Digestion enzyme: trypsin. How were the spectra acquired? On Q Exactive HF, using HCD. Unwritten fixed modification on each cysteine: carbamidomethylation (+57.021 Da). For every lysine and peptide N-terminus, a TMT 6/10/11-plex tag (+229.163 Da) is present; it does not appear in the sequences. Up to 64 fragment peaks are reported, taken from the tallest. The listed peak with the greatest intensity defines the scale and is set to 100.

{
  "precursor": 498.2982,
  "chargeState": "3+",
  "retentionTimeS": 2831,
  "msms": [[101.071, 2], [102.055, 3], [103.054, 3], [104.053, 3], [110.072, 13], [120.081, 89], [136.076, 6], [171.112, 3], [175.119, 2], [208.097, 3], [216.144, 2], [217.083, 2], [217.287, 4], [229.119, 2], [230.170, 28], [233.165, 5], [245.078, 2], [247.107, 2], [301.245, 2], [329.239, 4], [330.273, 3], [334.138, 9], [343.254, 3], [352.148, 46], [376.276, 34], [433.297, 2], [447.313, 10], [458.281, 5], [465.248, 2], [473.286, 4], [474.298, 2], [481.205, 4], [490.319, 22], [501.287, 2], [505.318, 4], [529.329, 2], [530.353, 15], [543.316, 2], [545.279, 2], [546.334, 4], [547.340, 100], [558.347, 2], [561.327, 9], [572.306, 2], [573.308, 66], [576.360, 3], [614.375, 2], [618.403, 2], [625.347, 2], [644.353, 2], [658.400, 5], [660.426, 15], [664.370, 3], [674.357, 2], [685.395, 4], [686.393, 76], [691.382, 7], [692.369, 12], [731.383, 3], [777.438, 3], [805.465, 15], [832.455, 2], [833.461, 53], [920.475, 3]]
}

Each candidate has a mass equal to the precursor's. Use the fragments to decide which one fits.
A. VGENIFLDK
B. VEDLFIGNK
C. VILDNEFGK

B. Tally of matched b and y ions: 2 for A, 9 for B and 3 for C.

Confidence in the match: almost certain, 99%
Peak identities: 376.276 y1, 490.319 y2, 547.340 y3, 660.426 y4, 329.239 b1, 458.281 b2, 573.308 b3, 686.393 b4, 833.461 b5, 529.329 y3-H2O, 301.245 a1, 658.400 a4, 805.465 a5, 171.112 int IG, 217.083 int ED-CO, 229.119 int DL, 245.078 int ED, 102.055 immonium E, 120.081 immonium F, 230.170 intact tag